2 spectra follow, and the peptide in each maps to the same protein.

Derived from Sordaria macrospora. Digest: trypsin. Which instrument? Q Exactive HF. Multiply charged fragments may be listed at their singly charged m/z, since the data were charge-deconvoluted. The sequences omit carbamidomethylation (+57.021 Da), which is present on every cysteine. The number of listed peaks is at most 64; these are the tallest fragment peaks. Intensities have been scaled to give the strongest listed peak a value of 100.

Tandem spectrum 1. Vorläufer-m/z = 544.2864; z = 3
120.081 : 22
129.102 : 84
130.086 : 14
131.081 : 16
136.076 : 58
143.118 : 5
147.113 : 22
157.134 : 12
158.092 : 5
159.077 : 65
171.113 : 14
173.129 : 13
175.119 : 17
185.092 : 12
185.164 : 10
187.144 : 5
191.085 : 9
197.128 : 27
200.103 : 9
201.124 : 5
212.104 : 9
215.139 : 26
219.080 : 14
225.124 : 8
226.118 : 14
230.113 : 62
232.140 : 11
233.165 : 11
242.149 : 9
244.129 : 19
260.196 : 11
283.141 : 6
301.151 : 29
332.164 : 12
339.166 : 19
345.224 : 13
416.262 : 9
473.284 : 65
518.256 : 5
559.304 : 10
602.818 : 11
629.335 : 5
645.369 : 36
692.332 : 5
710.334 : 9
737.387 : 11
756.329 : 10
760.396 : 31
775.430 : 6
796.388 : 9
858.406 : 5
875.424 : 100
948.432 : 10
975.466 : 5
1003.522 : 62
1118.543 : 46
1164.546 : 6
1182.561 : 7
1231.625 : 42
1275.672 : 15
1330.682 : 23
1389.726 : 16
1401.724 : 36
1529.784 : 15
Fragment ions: y9 at 875.424, y5 at 473.284, b2 at 159.077, y10 at 1003.522, b3 at 230.113, y11 at 1118.543, y12 at 1231.625, y14 at 1401.724, y7 at 645.369, y8 at 760.396, b4 at 301.151, int. DK at 244.129, y1 at 175.119, a2 at 131.081, y16 at 1529.784, int. AV at 171.113, y3 at 345.224, y2 at 232.140, int. AAV at 242.149, int. GAA at 200.103, y4 at 416.262, b3-H2O at 212.104, b4-H2O at 283.141, y1-NH3 at 158.092, int. AV-CO at 143.118
Assignment: TGAAVLDKN(deam)DTAGALGR (99%)

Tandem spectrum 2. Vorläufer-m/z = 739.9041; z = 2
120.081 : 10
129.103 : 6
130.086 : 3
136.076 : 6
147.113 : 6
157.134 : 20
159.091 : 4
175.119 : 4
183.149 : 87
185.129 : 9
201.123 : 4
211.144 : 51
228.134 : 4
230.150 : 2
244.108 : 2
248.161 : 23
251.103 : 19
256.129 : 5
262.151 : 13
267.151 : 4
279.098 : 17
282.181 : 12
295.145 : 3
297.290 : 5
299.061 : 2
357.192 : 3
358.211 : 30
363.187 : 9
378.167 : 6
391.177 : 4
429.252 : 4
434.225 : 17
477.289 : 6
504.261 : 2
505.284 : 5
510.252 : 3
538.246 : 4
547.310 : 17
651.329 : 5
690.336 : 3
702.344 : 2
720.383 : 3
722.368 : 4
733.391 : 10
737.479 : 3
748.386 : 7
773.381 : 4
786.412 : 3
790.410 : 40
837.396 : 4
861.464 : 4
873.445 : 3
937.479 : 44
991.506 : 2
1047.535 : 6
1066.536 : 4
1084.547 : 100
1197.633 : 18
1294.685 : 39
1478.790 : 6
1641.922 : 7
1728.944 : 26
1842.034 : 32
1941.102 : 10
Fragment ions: y9 at 1084.547, int. LP-CO at 183.149, int. LP at 211.144, y8 at 937.479, y7 at 790.410, y11 at 1294.685, int. PIF at 358.211, y2 at 248.161, a2 at 157.134, y10 at 1197.633, y4 at 434.225, y5 at 547.310, b3 at 282.181, y6 at 733.391, Imm-F at 120.081, y3 at 363.187, b2 at 185.129, int. PIFFGW at 748.386, y1-H2O at 129.103, y1 at 147.113, int. PIFF at 505.284, int. FF-CO at 267.151, y9-H2O at 1066.536, Imm-W at 159.091, int. FGW at 391.177, y7-NH3 at 773.381, int. FFGW at 538.246, int. GWL at 357.192, int. FF at 295.145, y1-NH3 at 130.086, y2-H2O at 230.150, int. GW at 244.108, int. FGWL at 504.261
Assignment: ALPIFFGWLADTK (99%)

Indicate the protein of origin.
Peptide transporter PTR2 (SMACR_07567, A0A8S8ZVS7).

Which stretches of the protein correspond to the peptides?
TGAAVLDKNDTAGALGR (107-123), ALPIFFGWLADTK (141-153).

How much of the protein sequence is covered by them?
Residues covered: 30; residues in the protein: 631; coverage: 5%.